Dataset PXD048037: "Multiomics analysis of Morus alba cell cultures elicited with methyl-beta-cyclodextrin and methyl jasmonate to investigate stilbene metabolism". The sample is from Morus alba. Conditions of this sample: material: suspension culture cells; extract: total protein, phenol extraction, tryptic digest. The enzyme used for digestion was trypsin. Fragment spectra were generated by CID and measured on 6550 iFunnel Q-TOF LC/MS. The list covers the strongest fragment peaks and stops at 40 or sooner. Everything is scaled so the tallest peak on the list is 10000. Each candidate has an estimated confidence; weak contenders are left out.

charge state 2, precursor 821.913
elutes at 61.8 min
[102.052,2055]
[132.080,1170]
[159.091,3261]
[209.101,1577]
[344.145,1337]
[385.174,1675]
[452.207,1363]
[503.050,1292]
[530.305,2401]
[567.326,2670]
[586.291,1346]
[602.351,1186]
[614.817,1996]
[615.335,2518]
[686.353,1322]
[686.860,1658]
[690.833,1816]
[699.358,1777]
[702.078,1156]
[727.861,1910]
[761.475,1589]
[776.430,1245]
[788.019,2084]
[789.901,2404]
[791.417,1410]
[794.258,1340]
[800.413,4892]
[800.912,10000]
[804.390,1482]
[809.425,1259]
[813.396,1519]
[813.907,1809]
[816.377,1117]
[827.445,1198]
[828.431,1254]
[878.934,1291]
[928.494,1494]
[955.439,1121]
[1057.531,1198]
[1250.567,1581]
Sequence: (carb)-IDWKETPEAHVFK (50%); else IDWK(carb)ETPEAHVFK (30%)
Fragment annotation, taking the likeliest candidate:
159.091 → W immonium
530.305 → y4+
586.291 → b4+
686.353 → y11++
686.860 → y11++ iso1
809.425 → y7-H2O+
813.396 → prec-NH3++
816.377 → b6+
827.445 → y7+
928.494 → y8+
1057.531 → y9+
1250.567 → b10+